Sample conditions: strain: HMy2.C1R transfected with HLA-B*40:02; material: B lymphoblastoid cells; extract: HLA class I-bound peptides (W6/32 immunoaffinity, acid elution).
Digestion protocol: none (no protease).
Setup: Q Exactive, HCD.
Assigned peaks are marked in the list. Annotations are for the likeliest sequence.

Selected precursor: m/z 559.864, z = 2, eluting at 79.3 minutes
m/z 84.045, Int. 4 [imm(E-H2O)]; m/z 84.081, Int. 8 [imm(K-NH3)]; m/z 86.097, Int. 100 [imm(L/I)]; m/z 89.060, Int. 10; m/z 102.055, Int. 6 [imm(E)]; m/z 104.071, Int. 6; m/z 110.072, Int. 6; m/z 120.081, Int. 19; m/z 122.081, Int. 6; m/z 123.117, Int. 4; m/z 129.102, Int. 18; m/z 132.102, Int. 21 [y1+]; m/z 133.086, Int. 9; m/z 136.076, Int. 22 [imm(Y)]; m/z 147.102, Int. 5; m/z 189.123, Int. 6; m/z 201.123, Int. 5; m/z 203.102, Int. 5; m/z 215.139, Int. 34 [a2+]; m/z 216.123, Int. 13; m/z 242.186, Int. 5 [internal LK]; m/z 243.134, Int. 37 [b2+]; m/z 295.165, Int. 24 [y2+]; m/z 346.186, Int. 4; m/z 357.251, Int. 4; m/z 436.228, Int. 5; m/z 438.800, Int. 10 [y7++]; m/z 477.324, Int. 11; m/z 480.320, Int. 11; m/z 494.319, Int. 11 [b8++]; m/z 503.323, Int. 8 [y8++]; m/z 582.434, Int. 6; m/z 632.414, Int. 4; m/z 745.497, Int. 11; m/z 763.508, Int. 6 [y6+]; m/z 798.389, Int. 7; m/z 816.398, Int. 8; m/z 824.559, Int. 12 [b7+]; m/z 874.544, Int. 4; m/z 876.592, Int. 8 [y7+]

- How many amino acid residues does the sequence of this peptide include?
  A total of 9 residues.

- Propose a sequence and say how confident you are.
  LELKKLVYL
P(correct): 99%

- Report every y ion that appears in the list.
  y1, y2, y6, y7 and y8.